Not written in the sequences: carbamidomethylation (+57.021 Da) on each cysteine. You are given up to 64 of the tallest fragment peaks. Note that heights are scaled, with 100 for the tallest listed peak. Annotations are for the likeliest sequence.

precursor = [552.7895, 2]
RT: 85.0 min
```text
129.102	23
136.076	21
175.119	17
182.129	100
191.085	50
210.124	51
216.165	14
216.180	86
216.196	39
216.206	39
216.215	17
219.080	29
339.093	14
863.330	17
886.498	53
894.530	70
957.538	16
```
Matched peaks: {"175.12": "y(1) +R", "886.50": "y(8)", "957.54": "y(9) +A", "219.08": "b(2) +M(ox)A", "191.09": "a(2)"}
Proposed peptide: M(ox)AGLEELAVR
Conf.: highly likely, 90%
Runners-up: none
Calculated monoisotopic mass: 1103.5645 Da | Precursor mass error: -0.0 ppm | Protein match: ATPase (NAMH_0196, B9L7L2) | Location: 114-123 | Observed mass: 1103.564 Da

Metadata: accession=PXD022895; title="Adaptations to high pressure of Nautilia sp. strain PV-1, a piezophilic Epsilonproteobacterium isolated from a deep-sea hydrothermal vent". Derived from Nautilia sp. PV-1. Cells lysed in Laemmli buffer with sonication and urea, SDS-PAGE gel bands trypsin-digested, peptides desalted on a precolumn and separated on a 75 µm nano column; label-free spectral counting on Q Exactive HF with nanoelectrospray. The protease here was trypsin. Tandem mass spectra were obtained on Q Exactive HF.